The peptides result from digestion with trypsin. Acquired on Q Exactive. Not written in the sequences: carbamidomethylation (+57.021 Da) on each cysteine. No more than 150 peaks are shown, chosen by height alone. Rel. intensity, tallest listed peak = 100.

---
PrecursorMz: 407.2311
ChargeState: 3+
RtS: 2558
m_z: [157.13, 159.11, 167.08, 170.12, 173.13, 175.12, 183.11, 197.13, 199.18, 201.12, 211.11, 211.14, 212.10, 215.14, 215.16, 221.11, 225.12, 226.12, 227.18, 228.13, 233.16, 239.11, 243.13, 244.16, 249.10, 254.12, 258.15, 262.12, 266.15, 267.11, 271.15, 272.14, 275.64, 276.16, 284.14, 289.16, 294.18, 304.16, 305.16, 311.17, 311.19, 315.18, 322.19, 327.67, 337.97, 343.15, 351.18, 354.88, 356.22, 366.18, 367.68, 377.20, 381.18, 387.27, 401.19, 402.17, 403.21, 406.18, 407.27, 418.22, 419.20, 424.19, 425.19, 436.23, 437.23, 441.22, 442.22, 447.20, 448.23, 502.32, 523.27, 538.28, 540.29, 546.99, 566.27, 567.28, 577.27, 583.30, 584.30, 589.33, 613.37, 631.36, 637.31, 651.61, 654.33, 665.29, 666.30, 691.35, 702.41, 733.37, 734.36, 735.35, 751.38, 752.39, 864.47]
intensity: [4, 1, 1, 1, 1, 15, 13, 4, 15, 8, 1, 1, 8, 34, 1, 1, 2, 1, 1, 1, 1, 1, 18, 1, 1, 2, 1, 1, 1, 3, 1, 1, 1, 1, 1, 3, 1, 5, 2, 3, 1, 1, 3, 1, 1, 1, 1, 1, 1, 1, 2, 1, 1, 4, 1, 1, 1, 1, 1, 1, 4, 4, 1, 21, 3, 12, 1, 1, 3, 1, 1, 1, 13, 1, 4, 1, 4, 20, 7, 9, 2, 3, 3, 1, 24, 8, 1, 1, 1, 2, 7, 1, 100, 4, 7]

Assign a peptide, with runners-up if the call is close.
IEIIPNVHER, probability 0.99

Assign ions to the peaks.
175.12 y1 | 199.18 int II-CO | 211.14 int IP | 212.10 int PN | 215.14 a2 | 225.12 b2-H2O | 227.18 int II | 239.11 int HE-CO | 243.13 b2 | 249.10 int HE-H2O | 267.11 int HE | 304.16 y2 | 311.17 int PNV | 327.67 y5++ | 351.18 int NVH | 356.22 b3 | 366.18 int VHE | 367.68 y6-NH3++ | 424.19 y3-NH3 | 425.19 y3-NH3 13C | 441.22 y3 | 442.22 y3 13C | 448.23 int PNVH | 523.27 y4-NH3 | 540.29 y4 | 577.27 int PNVHE | 637.31 y5-NH3 | 654.33 y5 | 734.36 y6-NH3 | 751.38 y6 | 752.39 y6 13C | 864.47 y7

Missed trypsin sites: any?
No missed sites.